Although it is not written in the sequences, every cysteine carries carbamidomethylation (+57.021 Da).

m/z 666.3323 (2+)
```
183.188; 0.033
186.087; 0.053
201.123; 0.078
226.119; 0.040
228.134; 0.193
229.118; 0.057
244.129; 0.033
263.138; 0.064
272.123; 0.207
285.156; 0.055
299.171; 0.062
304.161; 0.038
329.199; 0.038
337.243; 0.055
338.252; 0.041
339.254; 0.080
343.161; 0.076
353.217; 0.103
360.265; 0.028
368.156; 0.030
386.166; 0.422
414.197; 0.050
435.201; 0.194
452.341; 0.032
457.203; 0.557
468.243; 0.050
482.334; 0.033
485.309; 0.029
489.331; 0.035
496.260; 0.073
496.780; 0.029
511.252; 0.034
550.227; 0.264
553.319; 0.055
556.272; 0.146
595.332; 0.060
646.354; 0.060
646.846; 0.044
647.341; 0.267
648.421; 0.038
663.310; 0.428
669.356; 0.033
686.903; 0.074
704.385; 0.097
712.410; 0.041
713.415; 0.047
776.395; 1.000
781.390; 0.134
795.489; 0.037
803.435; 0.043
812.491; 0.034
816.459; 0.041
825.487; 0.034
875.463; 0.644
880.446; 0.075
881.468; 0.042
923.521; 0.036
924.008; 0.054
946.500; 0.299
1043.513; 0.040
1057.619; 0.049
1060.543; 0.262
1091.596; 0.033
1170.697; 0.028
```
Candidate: [Carbamyl]-DINAVLIDMER
Chance of being right: 99%
Modified residues: carbamylation on the N-terminus; Formula: C55H94N16O20S; Monoisotopic mass: 1330.6551 Da; Precursor error: -3.8 ppm; Explained intensity: 69%; Backbone bonds with an ion: 8 of 10; Protein match: Double-stranded RNA-specific adenosine deaminase (ADAR, P55265); Precursor neutral mass: 1330.650 Da
Labelled peaks: 186.087 NA internal | 201.123 ID-28 internal | 228.134 IN internal | 229.118 ID internal | 244.129 a2 | 272.123 b2 | 285.156 NAV internal | 299.171 INA internal | 304.161 y2 | 368.156 b3-18 | 386.166 b3 | 435.201 y3 | 457.203 b4 | 550.227 y4 | 556.272 b5 | 663.310 y5 | 669.356 b6 | 776.395 y6 | 875.463 y7 | 880.446 b8-17 | 946.500 y8 | 1043.513 y9-17 | 1060.543 y9

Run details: The sample derives from Homo sapiens. The sample: strain: BT-474; material: cultured breast cancer cells; extract: full proteome, hydrophilic strong anion exchange fractionation; fraction: 15. The digestion used trypsin. Peptides were fragmented with HCD.